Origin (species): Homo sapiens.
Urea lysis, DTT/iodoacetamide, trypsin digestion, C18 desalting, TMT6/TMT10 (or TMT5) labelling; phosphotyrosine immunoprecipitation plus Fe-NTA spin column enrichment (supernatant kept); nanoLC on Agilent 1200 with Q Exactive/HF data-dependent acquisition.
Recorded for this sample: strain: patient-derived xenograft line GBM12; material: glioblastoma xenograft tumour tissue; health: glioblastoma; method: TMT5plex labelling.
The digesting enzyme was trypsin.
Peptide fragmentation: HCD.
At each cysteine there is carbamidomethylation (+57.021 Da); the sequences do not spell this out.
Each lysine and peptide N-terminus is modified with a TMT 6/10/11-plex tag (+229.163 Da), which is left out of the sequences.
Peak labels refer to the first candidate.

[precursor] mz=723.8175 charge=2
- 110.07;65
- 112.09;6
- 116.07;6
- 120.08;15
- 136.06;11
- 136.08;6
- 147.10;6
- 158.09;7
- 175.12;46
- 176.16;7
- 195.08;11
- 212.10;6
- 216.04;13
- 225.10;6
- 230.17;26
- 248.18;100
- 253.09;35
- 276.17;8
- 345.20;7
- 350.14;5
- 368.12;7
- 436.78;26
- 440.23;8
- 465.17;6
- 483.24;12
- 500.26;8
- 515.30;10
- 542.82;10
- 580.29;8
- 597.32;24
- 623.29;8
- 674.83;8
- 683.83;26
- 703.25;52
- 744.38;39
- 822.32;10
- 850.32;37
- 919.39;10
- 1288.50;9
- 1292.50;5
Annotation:
| m/z | ion |
|---|---|
| 112.09 | imm R-NH3 |
| 120.08 | imm F |
| 136.08 | imm Y |
| 158.09 | y1-NH3+ |
| 175.12 | y1+ |
| 216.04 | imm Y(ph) |
| 230.17 | whole tag |
| 345.20 | b1+ |
| 483.24 | y4-NH3+ |
| 500.26 | y4+ |
| 580.29 | y5-NH3+ |
| 597.32 | y5+ |
| 674.83 | parent-H3PO4++ |
| 703.25 | b3+ |
| 744.38 | y6+ |
| 822.32 | a4+ |
| 850.32 | b4+ |
Top hit: DY[Phospho]DFPPPMR (firm, 99%)
Molecular formula: C60[13C]4H93N13[15N]O20PS
Monoisotopic mass: 1445.6253 Da
Precursor error: -3.4 ppm
Cleavages seen: 5 of 8
Organism: Homo sapiens
Observed mass: 1445.620 Da
Stretches of unproven order: Y2-D3, P6-M8